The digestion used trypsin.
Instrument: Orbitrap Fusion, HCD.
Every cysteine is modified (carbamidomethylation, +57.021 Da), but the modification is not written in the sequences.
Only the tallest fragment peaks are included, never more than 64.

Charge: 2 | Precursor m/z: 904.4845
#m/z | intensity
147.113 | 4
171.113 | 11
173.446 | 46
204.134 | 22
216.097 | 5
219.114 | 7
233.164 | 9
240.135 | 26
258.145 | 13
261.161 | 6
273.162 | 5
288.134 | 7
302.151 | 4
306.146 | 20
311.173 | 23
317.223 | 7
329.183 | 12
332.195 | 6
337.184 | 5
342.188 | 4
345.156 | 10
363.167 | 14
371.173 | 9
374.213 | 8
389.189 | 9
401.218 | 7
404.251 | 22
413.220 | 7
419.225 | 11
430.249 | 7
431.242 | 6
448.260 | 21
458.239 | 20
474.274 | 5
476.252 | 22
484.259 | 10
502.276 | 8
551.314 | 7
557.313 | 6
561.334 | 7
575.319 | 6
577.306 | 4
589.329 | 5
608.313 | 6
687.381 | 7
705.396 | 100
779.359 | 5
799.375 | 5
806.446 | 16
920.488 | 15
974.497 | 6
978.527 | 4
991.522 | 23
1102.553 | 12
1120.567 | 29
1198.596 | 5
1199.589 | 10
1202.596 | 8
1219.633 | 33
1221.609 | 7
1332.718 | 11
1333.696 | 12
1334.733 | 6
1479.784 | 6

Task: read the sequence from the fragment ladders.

From precursor m/z 904.4845 and charge 2+, the neutral mass comes to 1806.954 Da.

y series, C-terminal residue first, counted from water plus a proton (19.018):
y1 147.113: +128.095 = K
y2 204.134: +57.021 = G
y3 317.223: +113.089 = L/I
y4 404.251: +87.028 = S
y5 551.314: +147.063 = F
y7 705.396: +154.082 = perhaps G + P (order unknown)
y8 806.446: +101.050 = T
y9 920.488: +114.042 = N
y10 991.522: +71.034 = A
y11 1120.567: +129.045 = E
y12 1219.633: +99.066 = V
y13 1332.718: +113.085 = L/I
y14 1479.784: +147.066 = F
Delta mass, final y ion to intact peptide (MH+): 328.18 = an unresolved gap

Here is the b series, read from the N-terminus and starting from a proton (1.007):
b2 171.113: +170.106 = perhaps A + V, or G + L/I (order unknown)
b3 258.145: +87.032 = S
b4 329.183: +71.038 = A
b5 476.252: +147.069 = F
b6 589.329: +113.077 = L/I

Reading, N- to C-terminus: {170.106}SAFLVEANT{154.082}FSLGK (unresolved stretches are given as masses). I and L are not distinguished.

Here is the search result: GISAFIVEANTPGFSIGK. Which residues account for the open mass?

170.106 Da is GI, whose residues add up to 170.106.
154.082 Da is PG, whose residues add up to 154.074.
Its calculated mass is 1806.952 Da, and the precursor gives 1806.954.

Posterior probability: 0.99
Marked peaks: 147.113 y1, 171.113 b2, 204.134 y2, 216.097 int. NT, 219.114 int. AF, 233.164 int. FI-28, 240.135 b3-18, 258.145 b3, 261.161 int. FI, 288.134 int. SAF-18, 302.151 int. PGF, 306.146 int. SAF, 311.173 b4-18, 317.223 y3, 329.183 b4, 332.195 int. AFI, 404.251 y4, 448.260 a5, 458.239 b5-18, 476.252 b5, 551.314 y5, 589.329 b6, 687.381 y7-18, 705.396 y7, 806.446 y8, 920.488 y9, 974.497 y10-17, 991.522 y10, 1102.553 y11-18, 1120.567 y11, 1202.596 y12-17, 1219.633 y12, 1332.718 y13, 1479.784 y14